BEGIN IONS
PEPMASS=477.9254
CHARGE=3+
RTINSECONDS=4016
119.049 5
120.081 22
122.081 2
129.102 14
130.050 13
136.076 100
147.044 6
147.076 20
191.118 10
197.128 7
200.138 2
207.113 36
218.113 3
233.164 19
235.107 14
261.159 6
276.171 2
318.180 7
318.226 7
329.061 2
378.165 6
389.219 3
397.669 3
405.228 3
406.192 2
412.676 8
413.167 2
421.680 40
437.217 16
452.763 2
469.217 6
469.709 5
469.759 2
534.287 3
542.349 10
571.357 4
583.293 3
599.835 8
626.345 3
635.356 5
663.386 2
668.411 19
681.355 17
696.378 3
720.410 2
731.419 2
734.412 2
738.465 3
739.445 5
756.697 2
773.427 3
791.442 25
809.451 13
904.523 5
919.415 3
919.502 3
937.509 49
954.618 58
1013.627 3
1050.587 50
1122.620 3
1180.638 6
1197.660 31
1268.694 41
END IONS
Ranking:
  YAFLGAKFKTSAQ - firm
PTMs: none | Chemical formula: C68H102N16O18 | Calculated monoisotopic mass: 1430.7558 Da | Precursor error: -1.0 ppm | Protein's organism: Homo sapiens
Ions assigned:
| m/z | ion |
|---|---|
| 147.076 | y1 |
| 218.113 | y2 |
| 406.192 | y4 |
| 534.287 | y5 |
| 681.355 | y6 |
| 809.451 | y7 |
| 405.228 | y7++ |
| 937.509 | y9 |
| 1050.587 | y10 |
| 1197.660 | y11 |
| 1268.694 | y12 |
| 235.107 | b2 |
| 130.050 | y1-NH3 |
| 791.442 | y7-H2O |
| 919.502 | y9-H2O |
| 1180.638 | y11-NH3 |
| 207.113 | a2 |
| 200.138 | int. AK |
| 233.164 | int. FL-CO |
| 261.159 | int. FL |
| 276.171 | int. KF |
| 318.180 | int. FLG |
| 389.219 | int. AFLG |
| 120.081 | immonium F |
| 136.076 | immonium Y |

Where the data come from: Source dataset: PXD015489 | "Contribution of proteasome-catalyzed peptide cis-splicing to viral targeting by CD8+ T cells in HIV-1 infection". The sample derives from Homo sapiens. Recorded for this sample: strain: CD4.221 HLA-C*03:03 transfectant; material: B cell line cells; treatment: HIV-1 NL4-3 infection; extract: HLA class I-bound peptides (W6/32 immunoprecipitation). Protease digestion: not performed. Instrument: Orbitrap Fusion Lumos.